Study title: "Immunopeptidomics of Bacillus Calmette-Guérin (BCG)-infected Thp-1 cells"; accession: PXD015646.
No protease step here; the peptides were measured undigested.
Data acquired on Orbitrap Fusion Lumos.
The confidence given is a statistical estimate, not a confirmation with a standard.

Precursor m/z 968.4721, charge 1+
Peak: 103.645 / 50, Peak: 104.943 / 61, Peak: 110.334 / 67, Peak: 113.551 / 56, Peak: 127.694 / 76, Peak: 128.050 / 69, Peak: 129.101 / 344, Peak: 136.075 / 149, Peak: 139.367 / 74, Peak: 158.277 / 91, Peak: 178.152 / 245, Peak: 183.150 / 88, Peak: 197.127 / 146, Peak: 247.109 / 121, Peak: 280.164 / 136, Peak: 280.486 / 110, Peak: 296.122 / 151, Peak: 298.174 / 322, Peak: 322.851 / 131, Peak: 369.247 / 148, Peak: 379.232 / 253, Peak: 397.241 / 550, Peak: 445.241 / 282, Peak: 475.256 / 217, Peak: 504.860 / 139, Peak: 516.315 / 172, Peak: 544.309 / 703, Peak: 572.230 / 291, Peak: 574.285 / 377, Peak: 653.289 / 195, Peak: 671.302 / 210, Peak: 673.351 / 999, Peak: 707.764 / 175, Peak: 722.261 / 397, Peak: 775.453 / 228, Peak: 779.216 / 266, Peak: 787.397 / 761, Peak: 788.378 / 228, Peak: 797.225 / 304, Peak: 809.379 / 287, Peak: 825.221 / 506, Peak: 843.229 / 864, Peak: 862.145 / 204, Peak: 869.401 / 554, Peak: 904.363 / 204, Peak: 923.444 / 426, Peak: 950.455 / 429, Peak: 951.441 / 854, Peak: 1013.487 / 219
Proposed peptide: VPTVFENY 99%
Mods: none; Chemical formula: C46H65N9O14; Monoisotopic mass: 967.4651 Da; Precursor mass error: -0.3 ppm; Matched intensity: 54%; Stretches of unproven order: none
Interpreted peaks:
136.075	Y immonium
197.127	b2
296.122	y2
298.174	b3
369.247	a4
379.232	b4-H2O
397.241	b4
445.241	int PTVF
516.315	a5
544.309	b5
572.230	y4
574.285	int PTVFE
653.289	y5-H2O
671.302	y5
673.351	b6
787.397	b7
869.401	y7
950.455	p-H2O
951.441	p-NH3